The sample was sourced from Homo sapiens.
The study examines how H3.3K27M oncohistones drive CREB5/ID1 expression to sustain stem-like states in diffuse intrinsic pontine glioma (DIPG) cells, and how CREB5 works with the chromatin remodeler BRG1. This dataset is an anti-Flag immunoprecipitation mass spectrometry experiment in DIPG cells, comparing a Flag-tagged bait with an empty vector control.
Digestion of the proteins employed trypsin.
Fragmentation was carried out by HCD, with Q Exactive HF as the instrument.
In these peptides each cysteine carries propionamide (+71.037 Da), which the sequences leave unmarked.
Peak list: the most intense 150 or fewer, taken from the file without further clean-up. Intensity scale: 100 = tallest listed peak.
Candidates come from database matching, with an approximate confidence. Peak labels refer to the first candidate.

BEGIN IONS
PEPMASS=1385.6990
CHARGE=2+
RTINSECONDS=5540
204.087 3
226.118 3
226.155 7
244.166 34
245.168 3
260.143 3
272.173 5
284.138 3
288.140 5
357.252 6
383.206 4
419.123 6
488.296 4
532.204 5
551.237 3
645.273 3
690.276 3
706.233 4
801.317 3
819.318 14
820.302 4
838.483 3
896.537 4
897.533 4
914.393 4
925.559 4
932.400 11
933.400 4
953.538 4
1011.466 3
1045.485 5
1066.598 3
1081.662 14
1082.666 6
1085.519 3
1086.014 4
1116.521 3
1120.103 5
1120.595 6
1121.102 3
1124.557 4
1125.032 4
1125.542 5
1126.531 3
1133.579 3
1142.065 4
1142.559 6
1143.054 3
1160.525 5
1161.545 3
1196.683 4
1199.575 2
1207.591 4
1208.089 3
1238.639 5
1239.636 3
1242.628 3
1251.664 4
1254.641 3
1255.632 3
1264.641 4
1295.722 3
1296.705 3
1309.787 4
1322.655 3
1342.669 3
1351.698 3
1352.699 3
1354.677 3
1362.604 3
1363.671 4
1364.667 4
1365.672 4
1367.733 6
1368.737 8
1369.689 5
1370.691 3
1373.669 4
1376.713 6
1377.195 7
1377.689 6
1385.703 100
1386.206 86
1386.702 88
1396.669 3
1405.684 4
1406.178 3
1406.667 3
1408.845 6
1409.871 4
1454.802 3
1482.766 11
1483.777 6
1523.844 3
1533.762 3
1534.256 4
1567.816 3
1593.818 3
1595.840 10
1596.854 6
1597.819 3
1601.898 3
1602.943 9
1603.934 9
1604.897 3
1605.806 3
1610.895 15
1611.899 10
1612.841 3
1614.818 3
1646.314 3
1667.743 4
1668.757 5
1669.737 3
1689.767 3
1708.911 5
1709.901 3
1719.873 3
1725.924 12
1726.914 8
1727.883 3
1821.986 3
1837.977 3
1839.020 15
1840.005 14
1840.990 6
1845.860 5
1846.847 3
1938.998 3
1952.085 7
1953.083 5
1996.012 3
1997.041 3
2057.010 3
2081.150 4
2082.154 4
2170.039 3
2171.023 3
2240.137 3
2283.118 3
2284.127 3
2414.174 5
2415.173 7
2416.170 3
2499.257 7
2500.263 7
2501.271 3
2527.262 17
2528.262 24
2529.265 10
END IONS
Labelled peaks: 244.17 y2+ +PK | 357.25 y3+ +I | 488.30 y4+ +M | 925.56 y8+ | 1081.66 y9+ +R | 1196.68 y10+ +D | 1309.79 y11+ +L | 1408.85 y12+ +V | 1523.84 y13+ +D | 1610.90 y14+ +S | 1725.92 y15+ +D | 1839.02 y16+ +L | 1952.09 y17+ +I | 2081.15 y18+ +E | 1120.10 y20++ +SA | 288.14 b2+ +IC | 532.20 b4+ +ED | 690.28 b6+ +SA | 819.32 b7+ +E | 932.40 b8+ +I | 1045.49 b9+ +L | 1160.53 b10+ +D | 1689.77 b15+ | 1845.86 b16+ +R | 2170.04 b19+ +PLN | 1085.52 b19++ | 2283.12 b20+ +I | 1142.07 b20++ | 2414.17 b21+ +M | 1207.59 b21++ | 2527.26 b22+ +I | 226.16 y2-H2O+ | 1708.91 y15-NH3+ | 1821.99 y16-NH3+ | 801.32 b7-H2O+ | 914.39 b8-H2O+ | 1255.63 b22-NH3++ | 260.14 a2+ | 2499.26 a22+ | 1376.71 precursor-H2O++ | 1377.20 precursor-NH3++ | 1385.70 precursor++ | 419.12 internal CED | 245.17 y2+ isotope | 933.40 b8+ isotope | 1082.67 y9+ isotope | 1086.01 b19++ isotope | 1120.60 y20++ isotope | 1121.10 y20++ 2nd isotope | 1142.56 b20++ isotope | 1143.05 b20++ 2nd isotope | 1208.09 b21++ isotope | 1377.69 precursor-NH3++ isotope | 1386.21 precursor++ isotope | 1386.70 precursor++ 2nd isotope | 1611.90 y14+ isotope | 1709.90 y15-NH3+ isotope | 1726.91 y15+ isotope | 1953.08 y17+ isotope | 2082.15 y18+ isotope | 2284.13 b20+ isotope | 2415.17 b21+ isotope | 2416.17 b21+ 2nd isotope | 2500.26 a22+ isotope | 2501.27 a22+ 2nd isotope | 2528.26 b22+ isotope | 2529.27 b22+ 2nd isotope
Proposed peptides:
1. ICEDSAEILDSDVLDRPLNIMIPK (almost certain, 99%)
PTMs: only the fixed ones | Formula: C119H200N30O41S2 | Bond coverage: 17 of 23 | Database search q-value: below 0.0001 | Neutral mass: 2769.383 Da | Order taken from the database: I1-C2, E3-D4, S5-A6, P17-N19, P23-K24